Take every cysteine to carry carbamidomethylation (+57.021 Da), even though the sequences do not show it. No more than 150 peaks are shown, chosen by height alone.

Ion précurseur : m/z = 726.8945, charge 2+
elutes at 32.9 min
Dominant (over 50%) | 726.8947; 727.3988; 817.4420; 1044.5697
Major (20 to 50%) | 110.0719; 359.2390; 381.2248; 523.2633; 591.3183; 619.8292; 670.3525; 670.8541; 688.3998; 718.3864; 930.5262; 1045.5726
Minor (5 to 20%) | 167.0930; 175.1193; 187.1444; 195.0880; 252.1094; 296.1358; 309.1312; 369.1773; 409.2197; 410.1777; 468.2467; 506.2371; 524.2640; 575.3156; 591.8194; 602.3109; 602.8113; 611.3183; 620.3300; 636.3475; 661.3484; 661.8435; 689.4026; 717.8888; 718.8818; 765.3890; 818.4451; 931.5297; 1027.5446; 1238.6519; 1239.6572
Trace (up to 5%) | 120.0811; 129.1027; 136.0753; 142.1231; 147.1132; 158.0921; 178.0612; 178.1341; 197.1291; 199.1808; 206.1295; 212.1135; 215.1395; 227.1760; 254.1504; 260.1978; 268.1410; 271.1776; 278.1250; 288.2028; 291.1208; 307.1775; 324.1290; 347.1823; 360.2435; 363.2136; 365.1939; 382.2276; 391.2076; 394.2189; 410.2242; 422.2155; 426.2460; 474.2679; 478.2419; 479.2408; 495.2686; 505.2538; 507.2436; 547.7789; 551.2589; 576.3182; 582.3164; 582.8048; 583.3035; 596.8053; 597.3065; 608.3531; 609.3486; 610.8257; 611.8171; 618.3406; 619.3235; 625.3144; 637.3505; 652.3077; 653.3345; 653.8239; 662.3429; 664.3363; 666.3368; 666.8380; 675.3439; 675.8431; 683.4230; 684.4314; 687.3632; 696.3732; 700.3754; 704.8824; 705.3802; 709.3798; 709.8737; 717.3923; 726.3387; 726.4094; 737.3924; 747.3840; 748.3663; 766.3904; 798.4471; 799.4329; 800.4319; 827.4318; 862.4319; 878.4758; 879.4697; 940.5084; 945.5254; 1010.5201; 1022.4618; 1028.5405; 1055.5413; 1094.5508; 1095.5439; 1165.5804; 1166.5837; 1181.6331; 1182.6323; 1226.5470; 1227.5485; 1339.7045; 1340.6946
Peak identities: [(175.1193, "y1"), (288.2028, "y2"), (359.2390, "y3"), (474.2679, "y4"), (575.3156, "y5"), (688.3998, "y6"), (817.4420, "y7"), (930.5262, "y8"), (1044.5697, "y9"), (1181.6331, "y10"), (591.3183, "y10++"), (1238.6519, "y11"), (619.8292, "y11++"), (1339.7045, "y12"), (670.3525, "y12++"), (215.1395, "b2"), (409.2197, "b4"), (523.2633, "b5"), (636.3475, "b6"), (765.3890, "b7"), (878.4758, "b8"), (1094.5508, "b10"), (547.7789, "b10++"), (1165.5804, "b11"), (158.0921, "y1-NH3"), (271.1776, "y2-NH3"), (799.4329, "y7-H2O"), (1027.5446, "y9-NH3"), (582.3164, "y10-H2O++"), (582.8048, "y10-NH3++"), (610.8257, "y11-H2O++"), (611.3183, "y11-NH3++"), (661.3484, "y12-H2O++"), (661.8435, "y12-NH3++"), (197.1291, "b2-H2O"), (254.1504, "b3-H2O"), (391.2076, "b4-H2O"), (505.2538, "b5-H2O"), (506.2371, "b5-NH3"), (618.3406, "b6-H2O"), (619.3235, "b6-NH3"), (747.3840, "b7-H2O"), (748.3663, "b7-NH3"), (187.1444, "a2"), (381.2248, "a4"), (495.2686, "a5"), (608.3531, "a6"), (737.3924, "a7"), (717.8888, "precursor-H2O++"), (718.3864, "precursor-NH3++"), (726.8947, "precursor++"), (167.0930, "int GH-CO"), (195.0880, "int GH"), (252.1094, "int HN"), (278.1250, "int TGH-H2O"), (296.1358, "int TGH"), (309.1312, "int GHN"), (365.1939, "int HNI"), (410.1777, "int TGHN"), (422.2155, "int GHNI"), (110.0719, "immonium H"), (360.2435, "y3 13C"), (382.2276, "a4 13C"), (410.2242, "b4 13C"), (507.2436, "b5-NH3 13C"), (524.2640, "b5 13C"), (576.3182, "y5 13C"), (583.3035, "y10-NH3++ 13C"), (591.8194, "y10++ 13C"), (609.3486, "a6 13C"), (611.8171, "y11-NH3++ 13C"), (620.3300, "y11++ 13C"), (637.3505, "b6 13C"), (662.3429, "y12-NH3++ 13C"), (670.8541, "y12++ 13C"), (689.4026, "y6 13C"), (718.8818, "precursor-NH3++ 13C"), (727.3988, "precursor++ 13C"), (766.3904, "b7 13C"), (800.4319, "y7-H2O 13C"), (818.4451, "y7 13C"), (879.4697, "b8 13C"), (931.5297, "y8 13C"), (1028.5405, "y9-NH3 13C"), (1045.5726, "y9 13C"), (1095.5439, "b10 13C"), (1166.5837, "b11 13C"), (1182.6323, "y10 13C"), (1239.6572, "y11 13C"), (1340.6946, "y12 13C")]
Best hit: ITGHNIEITDALR
Match confidence: secure
Monoisotopic mass: 1451.7732 Da
Bonds covered: 12 of 12
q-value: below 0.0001
Organism: Photorhabdus laumondii
Residues whose order the peaks leave open: none

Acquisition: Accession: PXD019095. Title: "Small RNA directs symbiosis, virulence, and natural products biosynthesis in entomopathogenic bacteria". The sample is from Photorhabdus laumondii. Proteins were proteolysed with trypsin. Instrument used: Q Exactive.